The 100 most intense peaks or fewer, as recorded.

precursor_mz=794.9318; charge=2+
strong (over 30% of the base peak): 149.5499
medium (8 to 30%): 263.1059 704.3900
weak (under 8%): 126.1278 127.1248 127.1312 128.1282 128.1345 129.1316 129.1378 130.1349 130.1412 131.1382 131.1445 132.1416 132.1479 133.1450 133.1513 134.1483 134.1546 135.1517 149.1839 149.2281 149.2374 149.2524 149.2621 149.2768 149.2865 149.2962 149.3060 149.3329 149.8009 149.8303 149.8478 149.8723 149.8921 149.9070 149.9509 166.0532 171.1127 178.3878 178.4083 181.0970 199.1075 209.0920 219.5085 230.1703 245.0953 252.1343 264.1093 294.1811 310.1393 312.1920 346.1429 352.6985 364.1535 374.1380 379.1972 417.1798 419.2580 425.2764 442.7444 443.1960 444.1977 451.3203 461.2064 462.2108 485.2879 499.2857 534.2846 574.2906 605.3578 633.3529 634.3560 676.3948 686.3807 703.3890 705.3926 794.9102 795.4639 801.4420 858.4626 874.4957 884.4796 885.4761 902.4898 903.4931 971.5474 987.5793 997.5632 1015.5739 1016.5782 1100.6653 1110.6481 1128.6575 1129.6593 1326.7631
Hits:
1. (tmtpro)-NDVAPTIIPTPM(ox) - 0.99
Modifications: a TMTpro tag on the N-terminus and oxidation on M12 | Calculated monoisotopic mass: 1587.8503 Da | Mass error: -0.8 ppm | Protein match: Cadherin-3 (CDH3, P22223) | Protein positions: 732-743 | Species: Homo sapiens | Neutral mass: 1587.849 Da | Stretches of unproven order: none
Marked peaks:
tag reporter: 126.1278
tag reporter: 127.1248
tag reporter: 127.1312
tag reporter: 128.1282
tag reporter: 128.1345
tag reporter: 129.1316
tag reporter: 129.1378
tag reporter: 130.1349
tag reporter: 130.1412
tag reporter: 131.1382
tag reporter: 131.1445
tag reporter: 132.1416
tag reporter: 132.1479
tag reporter: 133.1450
tag reporter: 133.1513
tag reporter: 134.1483
tag reporter: 134.1546
tag reporter: 135.1517
y1: 166.0532
y2-CH4SO: 199.1075
y2-H2O: 245.0953
y2: 263.1059
y2 13C: 264.1093
PTI-H2O internal: 294.1811
PTI internal: 312.1920
y3-H2O: 346.1429
y3: 364.1535
b1: 419.2580
PTII internal: 425.2764
y4-H2O: 443.1960
y4-H2O 13C: 444.1977
y4: 461.2064
y4 13C: 462.2108
b2: 534.2846
y5: 574.2906
a3: 605.3578
b3: 633.3529
b3 13C: 634.3560
a4: 676.3948
b4-H2O: 686.3807
b4: 704.3900
b4 13C: 705.3926
b5: 801.4420
a6: 874.4957
b6-H2O: 884.4796
b6-H2O 13C: 885.4761
b6: 902.4898
b6 13C: 903.4931
a7: 987.5793
b7-H2O: 997.5632
b7: 1015.5739
b7 13C: 1016.5782
a8: 1100.6653
b8-H2O: 1110.6481
b8: 1128.6575
b8 13C: 1129.6593
b10: 1326.7631

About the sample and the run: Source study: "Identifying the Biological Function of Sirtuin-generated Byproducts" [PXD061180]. Species: Homo sapiens. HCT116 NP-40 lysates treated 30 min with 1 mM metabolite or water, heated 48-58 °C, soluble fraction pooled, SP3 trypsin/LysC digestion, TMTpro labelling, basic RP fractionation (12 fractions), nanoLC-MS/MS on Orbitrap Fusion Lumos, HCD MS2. Digestion of the proteins employed trypsin. Which instrument and fragmentation? Orbitrap Fusion Lumos and HCD.